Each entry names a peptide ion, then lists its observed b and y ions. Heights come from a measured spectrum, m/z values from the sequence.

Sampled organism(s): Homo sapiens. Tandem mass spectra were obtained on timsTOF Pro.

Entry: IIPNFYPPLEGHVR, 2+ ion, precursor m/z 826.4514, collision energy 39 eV
324.228,0.59 b3
411.246,0.76 y3
438.271,0.38 b4
468.268,0.66 y4
585.340,0.75 b5
597.310,0.53 y5
710.394,0.14 y6
748.403,0.61 b6
807.447,0.49 y7
904.500,1.00 y8
1055.592,0.54 b9
1067.563,0.84 y9
1214.632,0.32 y10
1241.656,0.46 b11
1328.675,0.28 y11
1425.727,0.42 y12

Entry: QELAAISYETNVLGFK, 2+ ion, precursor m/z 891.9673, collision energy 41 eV
258.108,0.61 b2
351.203,0.71 y3
371.193,1.00 b3
442.230,0.46 b4
464.287,0.55 y4
513.267,0.34 b5
626.351,0.26 b6
677.398,0.29 y6
713.383,0.26 b7
778.446,0.39 y7
907.488,0.14 y8
1005.489,0.13 b9
1070.552,0.05 y9
1106.536,0.14 b10
1157.584,0.60 y10
1270.668,0.16 y11
1341.705,0.05 y12

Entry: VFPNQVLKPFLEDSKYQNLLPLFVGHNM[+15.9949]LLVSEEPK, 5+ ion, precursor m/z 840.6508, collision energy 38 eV
244.166,0.84 y2
295.145,0.20 y5²⁺
373.208,0.47 y3
502.251,0.39 y4
586.298,0.36 b5
588.302,0.70 y10²⁺
589.283,0.51 y5
656.832,0.63 y11²⁺
685.343,0.53 y12²⁺
685.367,0.37 b6
688.351,0.43 y6
706.900,0.50 b12²⁺
734.877,0.15 y13²⁺
764.414,0.44 b13²⁺
798.451,0.07 b7
801.435,0.07 y7
807.930,0.57 b14²⁺
808.411,0.60 y14²⁺
864.953,0.47 y15²⁺
913.479,1.00 y16²⁺
914.519,0.40 y8
970.021,0.44 y17²⁺
1026.564,0.18 y18²⁺
1074.560,0.25 b18²⁺
1147.614,0.52 y20²⁺
1170.667,0.37 b10
1175.598,0.24 y10
1229.146,0.47 y21²⁺
1468.746,0.15 y13

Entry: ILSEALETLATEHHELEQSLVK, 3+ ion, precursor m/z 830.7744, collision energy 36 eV
227.175,0.76 b2
314.207,0.18 b3
514.287,0.69 b5
541.796,1.00 y9²⁺
574.356,0.44 y5
703.398,0.30 y6
725.370,0.78 y12²⁺
817.431,0.58 y14²⁺
867.955,0.42 y15²⁺
932.476,0.80 y16²⁺
970.546,0.64 b9
1024.537,0.60 y18²⁺
1082.584,0.44 y9
1089.058,0.34 y19²⁺
1132.574,0.59 y20²⁺